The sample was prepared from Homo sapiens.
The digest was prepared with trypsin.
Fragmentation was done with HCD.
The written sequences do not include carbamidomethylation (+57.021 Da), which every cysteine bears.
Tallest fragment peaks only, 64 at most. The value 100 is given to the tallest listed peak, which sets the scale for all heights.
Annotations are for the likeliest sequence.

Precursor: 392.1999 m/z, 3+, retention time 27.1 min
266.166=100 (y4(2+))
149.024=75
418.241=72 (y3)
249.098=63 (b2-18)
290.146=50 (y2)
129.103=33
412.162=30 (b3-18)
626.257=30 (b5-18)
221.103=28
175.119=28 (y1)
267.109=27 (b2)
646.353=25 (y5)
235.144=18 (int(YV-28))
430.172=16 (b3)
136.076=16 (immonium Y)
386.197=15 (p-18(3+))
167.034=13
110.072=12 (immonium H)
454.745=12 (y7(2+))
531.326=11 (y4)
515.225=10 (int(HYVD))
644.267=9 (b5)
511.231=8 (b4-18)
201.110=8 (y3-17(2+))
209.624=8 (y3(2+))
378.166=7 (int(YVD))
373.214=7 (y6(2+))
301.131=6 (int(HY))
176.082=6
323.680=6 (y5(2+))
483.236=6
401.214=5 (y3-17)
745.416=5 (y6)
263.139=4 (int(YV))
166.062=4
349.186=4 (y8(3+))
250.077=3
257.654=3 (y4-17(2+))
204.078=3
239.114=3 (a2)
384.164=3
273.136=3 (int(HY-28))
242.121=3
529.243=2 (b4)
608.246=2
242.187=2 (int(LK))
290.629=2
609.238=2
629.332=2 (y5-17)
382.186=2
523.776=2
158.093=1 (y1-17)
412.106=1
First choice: EHYVDLKDR
Chance of being right: 99%
PTMs: none
Error: +0.0 ppm
Explained intensity: 77%
Bond coverage: 8 of 8
Protein's organism: Homo sapiens
Order not shown by the fragments: none